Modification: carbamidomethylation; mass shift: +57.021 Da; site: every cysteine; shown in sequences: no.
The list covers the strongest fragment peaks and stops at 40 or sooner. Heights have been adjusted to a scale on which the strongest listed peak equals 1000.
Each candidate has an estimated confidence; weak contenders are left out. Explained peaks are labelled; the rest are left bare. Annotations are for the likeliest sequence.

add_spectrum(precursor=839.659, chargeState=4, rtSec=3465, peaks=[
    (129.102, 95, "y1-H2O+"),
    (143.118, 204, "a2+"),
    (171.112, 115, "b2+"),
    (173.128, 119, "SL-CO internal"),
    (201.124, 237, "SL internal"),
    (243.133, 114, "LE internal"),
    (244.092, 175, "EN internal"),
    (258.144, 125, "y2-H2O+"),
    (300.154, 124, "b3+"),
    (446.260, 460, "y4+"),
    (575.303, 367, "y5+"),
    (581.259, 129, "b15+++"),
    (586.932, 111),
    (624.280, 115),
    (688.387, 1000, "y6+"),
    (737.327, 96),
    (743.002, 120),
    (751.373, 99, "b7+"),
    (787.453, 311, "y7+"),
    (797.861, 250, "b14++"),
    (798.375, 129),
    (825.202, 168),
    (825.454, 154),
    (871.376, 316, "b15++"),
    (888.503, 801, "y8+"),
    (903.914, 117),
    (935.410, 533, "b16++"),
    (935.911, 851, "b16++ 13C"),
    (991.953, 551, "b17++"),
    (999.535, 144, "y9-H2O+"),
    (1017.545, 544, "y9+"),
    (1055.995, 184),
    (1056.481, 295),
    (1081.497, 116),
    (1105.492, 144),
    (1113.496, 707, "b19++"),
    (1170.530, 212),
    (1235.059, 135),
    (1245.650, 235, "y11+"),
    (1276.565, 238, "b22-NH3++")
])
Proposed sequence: GLENSLHASEQHYQM(ox)QLQDLETVIEGLEK [99%]
Modifications: oxidation on M15 | Theoretical neutral mass: 3354.6038 Da | Matched intensity: 81% | Cleavages seen: 15 of 28 | Observed mass: 3354.607 Da | Stretches of unproven order: G1-L2, N4-H7, A8-Q14, G26-K29

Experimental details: The material is from Homo sapiens. Digest: trypsin. MS/MS fragmentation: HCD.